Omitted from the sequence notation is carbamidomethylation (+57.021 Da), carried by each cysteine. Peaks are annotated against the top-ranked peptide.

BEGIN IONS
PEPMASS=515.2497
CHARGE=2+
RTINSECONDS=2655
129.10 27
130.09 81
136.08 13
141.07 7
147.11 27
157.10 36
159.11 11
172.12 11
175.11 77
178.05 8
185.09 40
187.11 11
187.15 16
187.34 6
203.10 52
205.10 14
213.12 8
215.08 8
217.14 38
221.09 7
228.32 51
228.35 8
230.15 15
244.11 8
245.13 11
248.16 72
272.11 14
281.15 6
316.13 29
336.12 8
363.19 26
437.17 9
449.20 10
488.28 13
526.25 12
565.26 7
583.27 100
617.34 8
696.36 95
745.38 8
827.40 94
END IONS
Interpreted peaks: y1-H2O at 129.10, y1-NH3 at 130.09, Y immonium at 136.08, y1 at 147.11, a2 at 175.11, b2-H2O at 185.09, b2 at 203.10, internal-MI-CO at 217.14, internal-GY at 221.09, y2-H2O at 230.15, internal-MI at 245.13, y2 at 248.16, b3-H2O at 316.13, internal-GYD at 336.12, y3 at 363.19, internal-GYDT at 437.17, internal-IGYD at 449.20, y4 at 526.25, y5-H2O at 565.26, y5 at 583.27, y6 at 696.36, y7 at 827.40
Interpretation: TTMIGYDTK (99%)
Molecular formula: C44H72N10O16S | Precursor mass error: -0.0 ppm | Explained intensity: 77% | Species: Kingella kingae

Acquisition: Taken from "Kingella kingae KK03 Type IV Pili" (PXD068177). The sample material stems from Kingella kingae PYKK081. Pili sheared from plate-grown bacteria, ultracentrifuged and ammonium sulfate precipitated; PreOmics iST in-solution LysC/trypsin digestion; nano UPLC on Orbitrap Exploris 480, data-dependent acquisition; MaxQuant search. Recorded for this sample: strain: KK03; genotype: wild type; material: purified type IV pili; medium: chocolate agar. Enzymatic digestion was performed using trypsin. MS/MS acquired on Orbitrap Exploris 480.